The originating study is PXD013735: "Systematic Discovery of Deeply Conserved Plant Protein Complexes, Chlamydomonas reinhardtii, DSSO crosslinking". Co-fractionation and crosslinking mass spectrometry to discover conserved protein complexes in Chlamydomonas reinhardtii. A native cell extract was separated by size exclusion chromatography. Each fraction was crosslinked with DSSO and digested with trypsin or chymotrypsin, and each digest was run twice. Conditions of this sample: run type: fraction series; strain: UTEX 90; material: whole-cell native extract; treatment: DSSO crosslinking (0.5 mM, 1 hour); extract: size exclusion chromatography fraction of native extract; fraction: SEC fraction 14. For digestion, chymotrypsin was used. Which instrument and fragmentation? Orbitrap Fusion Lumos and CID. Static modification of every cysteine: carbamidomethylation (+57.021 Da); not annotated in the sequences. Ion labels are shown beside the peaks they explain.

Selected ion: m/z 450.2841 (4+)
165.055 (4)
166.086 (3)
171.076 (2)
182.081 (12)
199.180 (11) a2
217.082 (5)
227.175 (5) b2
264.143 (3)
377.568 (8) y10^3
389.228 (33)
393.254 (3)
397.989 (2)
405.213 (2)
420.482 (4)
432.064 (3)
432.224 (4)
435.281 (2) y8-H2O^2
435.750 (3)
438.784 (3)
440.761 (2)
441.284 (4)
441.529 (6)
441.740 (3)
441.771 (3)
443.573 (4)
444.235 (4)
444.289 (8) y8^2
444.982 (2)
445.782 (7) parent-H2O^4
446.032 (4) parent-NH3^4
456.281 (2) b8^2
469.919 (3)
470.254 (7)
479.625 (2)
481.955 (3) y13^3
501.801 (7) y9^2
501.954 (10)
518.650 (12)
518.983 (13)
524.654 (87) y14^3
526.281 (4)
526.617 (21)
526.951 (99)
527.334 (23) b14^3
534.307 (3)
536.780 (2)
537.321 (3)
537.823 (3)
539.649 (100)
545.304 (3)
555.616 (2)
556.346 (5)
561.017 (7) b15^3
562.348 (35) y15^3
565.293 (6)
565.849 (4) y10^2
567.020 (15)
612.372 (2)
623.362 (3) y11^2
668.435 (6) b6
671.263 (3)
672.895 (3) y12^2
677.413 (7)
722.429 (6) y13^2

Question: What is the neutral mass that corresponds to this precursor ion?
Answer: Applying (m/z − 1.00728) × 4 yields 1797.107 Da.

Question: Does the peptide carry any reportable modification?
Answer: No, nothing to report.

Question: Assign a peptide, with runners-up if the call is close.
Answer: IIKVVDKDGIRTIKTV
Certainty: high, 99%